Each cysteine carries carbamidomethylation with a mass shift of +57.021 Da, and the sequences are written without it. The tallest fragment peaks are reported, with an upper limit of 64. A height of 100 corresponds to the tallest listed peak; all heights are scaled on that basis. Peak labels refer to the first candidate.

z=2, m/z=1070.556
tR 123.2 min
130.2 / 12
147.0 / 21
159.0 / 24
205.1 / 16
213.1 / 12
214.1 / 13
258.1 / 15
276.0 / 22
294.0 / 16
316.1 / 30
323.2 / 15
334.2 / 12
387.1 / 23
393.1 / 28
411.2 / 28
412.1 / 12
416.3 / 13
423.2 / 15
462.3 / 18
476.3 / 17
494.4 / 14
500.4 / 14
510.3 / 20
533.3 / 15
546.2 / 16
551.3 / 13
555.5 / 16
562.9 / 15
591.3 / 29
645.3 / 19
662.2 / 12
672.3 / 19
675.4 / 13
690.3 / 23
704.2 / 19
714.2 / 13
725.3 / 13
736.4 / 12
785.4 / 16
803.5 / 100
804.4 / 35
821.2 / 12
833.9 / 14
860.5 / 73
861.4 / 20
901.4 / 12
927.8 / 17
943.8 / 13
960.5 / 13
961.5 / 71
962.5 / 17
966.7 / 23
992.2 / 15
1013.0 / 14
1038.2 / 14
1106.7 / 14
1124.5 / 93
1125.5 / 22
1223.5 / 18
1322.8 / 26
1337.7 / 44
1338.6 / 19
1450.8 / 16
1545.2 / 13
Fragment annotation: 147.0 [y1 +K], 411.2 [y3 +TY], 510.3 [y4 +V], 803.5 [y7 +PPV], 860.5 [y8 +G], 961.5 [y9 +T], 1124.5 [y10 +Y], 562.9 [y10++], 1223.5 [y11 +V], 1337.7 [y12 +N], 1450.8 [y13 +I], 205.1 [b2 +GF], 276.0 [b3 +A], 462.3 [b4 +W], 591.3 [b5 +E], 690.3 [b6 +V], 258.1 [b3-H2O], 672.3 [b6-H2O], 785.4 [y7-H2O or b7-H2O], 159.0 [imm. W], 804.4 [y7 iso1], 861.4 [y8 iso1], 962.5 [y9 iso1], 1125.5 [y10 iso1], 1338.6 [y12 iso1]
Putative peptide: GFAWEVINVYTGPPVVTYK (0.99)
Mods: none
Explained intensity: 57%
Cleavages seen: 14 of 18
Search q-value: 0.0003
Order not shown by the fragments: G1-F2, P13-V15, T17-Y18

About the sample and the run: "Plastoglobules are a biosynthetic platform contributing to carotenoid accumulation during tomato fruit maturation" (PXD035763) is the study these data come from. The sample was prepared from Solanum lycopersicum. Conditions of this sample: strain: Micro-Tom; material: fruit plastoglobules. The digestion used trypsin. Instrument used: Orbitrap Exploris 480. Low-resolution MS/MS; allow 0.5 m/z on fragment masses.